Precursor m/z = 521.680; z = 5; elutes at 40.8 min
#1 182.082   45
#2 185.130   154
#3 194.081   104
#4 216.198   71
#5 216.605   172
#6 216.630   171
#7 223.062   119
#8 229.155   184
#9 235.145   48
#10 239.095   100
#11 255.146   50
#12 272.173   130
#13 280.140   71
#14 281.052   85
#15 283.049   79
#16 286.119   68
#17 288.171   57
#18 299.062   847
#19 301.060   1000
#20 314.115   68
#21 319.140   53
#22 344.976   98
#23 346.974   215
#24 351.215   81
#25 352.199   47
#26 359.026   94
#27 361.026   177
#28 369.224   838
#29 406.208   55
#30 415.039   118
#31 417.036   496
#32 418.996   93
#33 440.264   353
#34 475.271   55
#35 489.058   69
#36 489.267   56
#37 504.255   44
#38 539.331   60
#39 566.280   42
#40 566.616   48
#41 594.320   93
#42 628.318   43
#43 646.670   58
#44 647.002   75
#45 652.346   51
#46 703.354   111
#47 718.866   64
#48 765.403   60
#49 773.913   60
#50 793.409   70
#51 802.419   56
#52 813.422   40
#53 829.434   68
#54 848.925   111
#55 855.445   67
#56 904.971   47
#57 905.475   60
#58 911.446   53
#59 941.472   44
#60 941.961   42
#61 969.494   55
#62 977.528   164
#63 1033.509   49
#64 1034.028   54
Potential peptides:
- AIEWIRAHPSKEQYVEQVAPPR	fairly confident, 90%
Molecular formula: C118H182N34O33; Theoretical neutral mass: 2603.3609 Da; Intensity explained: 30%; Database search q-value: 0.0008; Source protein: Uncharacterized protein (HERILL_LOCUS5475, A0A7R8YSD0); Measured neutral mass: 2603.364 Da; Order taken from the database: A1-I2, E3-H8, P9-Q13, P21-R22
Explained peaks:
272.17  y2+
369.22  y3+
440.26  y4+
539.33  y5+
185.13  b2+
977.53  b8+
489.27  b8++
773.91  b13++
855.45  b14++
904.97  b15++
969.49  b16++
646.67  b16+++
1033.51  b17++
255.15  y2-NH3+
351.22  y3-H2O+
352.20  y3-NH3+
765.40  b13-NH3++
647.00  b16+++ isotope
905.48  b15++ isotope

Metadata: Sample: Hermetia illucens. Sample conditions: material: whole larvae; time: fifth-instar larvae, 24 h after challenge; treatment: untreated control; extract: 8 M urea lysate, ultrafiltration filtrate (peptides). Protease treatment was omitted before the peptides were measured. Instrument: Q Exactive HF-X; fragmentation: HCD.